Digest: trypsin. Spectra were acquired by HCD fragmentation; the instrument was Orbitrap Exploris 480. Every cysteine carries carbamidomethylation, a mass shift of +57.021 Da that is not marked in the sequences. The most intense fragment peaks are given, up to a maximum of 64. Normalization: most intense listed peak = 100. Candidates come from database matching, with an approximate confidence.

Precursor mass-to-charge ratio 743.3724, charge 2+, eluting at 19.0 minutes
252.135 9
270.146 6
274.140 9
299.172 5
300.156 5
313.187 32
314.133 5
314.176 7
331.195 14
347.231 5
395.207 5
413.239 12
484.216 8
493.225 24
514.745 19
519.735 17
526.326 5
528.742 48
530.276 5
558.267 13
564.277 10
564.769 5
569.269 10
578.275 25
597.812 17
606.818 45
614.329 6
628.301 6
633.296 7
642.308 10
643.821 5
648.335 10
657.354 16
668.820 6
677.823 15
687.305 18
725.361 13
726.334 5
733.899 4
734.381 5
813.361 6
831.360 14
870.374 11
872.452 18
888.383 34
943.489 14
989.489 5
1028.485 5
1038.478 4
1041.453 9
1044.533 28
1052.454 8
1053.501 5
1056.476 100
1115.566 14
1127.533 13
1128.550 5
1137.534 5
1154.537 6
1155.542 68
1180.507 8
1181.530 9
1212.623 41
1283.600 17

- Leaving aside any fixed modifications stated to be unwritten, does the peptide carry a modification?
  No modification to report.

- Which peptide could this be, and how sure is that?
  GVTHYEGSGPAVQAL
Probability correct: 0.99
Also possible: none close

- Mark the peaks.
  1056.48: b11 | 1155.54: b12 | 528.74: b11++ | 888.38: b9 | 313.19: y3-H2O | 578.28: b12++ | 493.23: b10++ | 687.31: b6 | 1283.60: b13 | 519.74: b11-H2O++ | 677.82: b14++ | 831.36: b8 | 331.20: y3 | 558.27: b5 | 413.24: y4-NH3 | 870.37: b9-H2O | 569.27: b12-H2O++ | 642.31: b13++ | 484.22: b10-H2O++ | 633.30: b13-H2O++ | 314.18: y3-NH3 | 668.82: b14-H2O++ | 813.36: b8-H2O | 1137.53: b12-H2O | 395.21: b4 | 299.17: int AVQ | 1028.49: a11 | 530.28: a5

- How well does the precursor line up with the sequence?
  m/z (calc) = 743.3703; error = +2.9 ppm.